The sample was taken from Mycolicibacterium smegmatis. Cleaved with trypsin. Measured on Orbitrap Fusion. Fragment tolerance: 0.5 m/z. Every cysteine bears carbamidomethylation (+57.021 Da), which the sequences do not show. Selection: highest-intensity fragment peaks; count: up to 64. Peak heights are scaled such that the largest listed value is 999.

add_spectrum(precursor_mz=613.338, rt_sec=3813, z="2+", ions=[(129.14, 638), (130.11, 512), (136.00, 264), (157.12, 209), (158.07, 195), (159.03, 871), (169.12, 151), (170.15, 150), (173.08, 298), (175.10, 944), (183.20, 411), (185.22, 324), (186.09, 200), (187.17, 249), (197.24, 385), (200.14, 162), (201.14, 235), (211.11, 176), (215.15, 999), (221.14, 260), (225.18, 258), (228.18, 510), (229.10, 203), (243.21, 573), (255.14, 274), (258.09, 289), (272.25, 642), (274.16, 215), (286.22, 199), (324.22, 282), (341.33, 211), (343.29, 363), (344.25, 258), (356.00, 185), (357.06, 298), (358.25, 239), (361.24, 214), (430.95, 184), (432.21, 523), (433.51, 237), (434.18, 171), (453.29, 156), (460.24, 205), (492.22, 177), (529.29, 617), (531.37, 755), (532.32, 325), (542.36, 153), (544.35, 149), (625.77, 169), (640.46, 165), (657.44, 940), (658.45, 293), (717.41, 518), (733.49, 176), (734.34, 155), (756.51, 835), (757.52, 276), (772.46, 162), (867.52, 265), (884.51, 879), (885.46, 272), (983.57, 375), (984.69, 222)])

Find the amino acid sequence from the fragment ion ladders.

For precursor m/z 613.338 and charge 2+: neutral mass 1224.661 Da.

y ions in order from the C-terminus, measured from water plus a proton (19.018):
y1 175.10: +156.08 = R
y2 272.25: +97.15 = P
y3 343.29: +71.04 = A
y4 529.29: +186.00 = W
y5 657.44: +128.15 = K/Q
y6 756.51: +99.07 = V
y7 884.51: +128.00 = K/Q
y8 983.57: +99.06 = V
Last y ion to whole peptide (MH+): 242.10 = a gap, perhaps E + L/I, or K/Q + N

Sequence with mass gaps: [242.10 Da]V(K/Q)V(K/Q)WAPR.

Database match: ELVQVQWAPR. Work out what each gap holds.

242.10 = EL (calculated 242.127)
Whole peptide: calculated 1224.662 Da, measured 1224.661.

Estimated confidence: 0.99
Labelled peaks: [(157.12, "y1-H2O"), (159.03, "imm W"), (175.10, "y1"), (215.15, "a2"), (225.18, "b2-H2O"), (243.21, "b2"), (272.25, "y2"), (324.22, "b3-H2O"), (343.29, "y3"), (453.29, "b4-NH3"), (529.29, "y4"), (657.44, "y5"), (658.45, "y5 isotope"), (756.51, "y6"), (757.52, "y6 isotope"), (867.52, "y7-NH3"), (884.51, "y7"), (885.46, "y7 isotope"), (983.57, "y8"), (984.69, "y8 isotope")]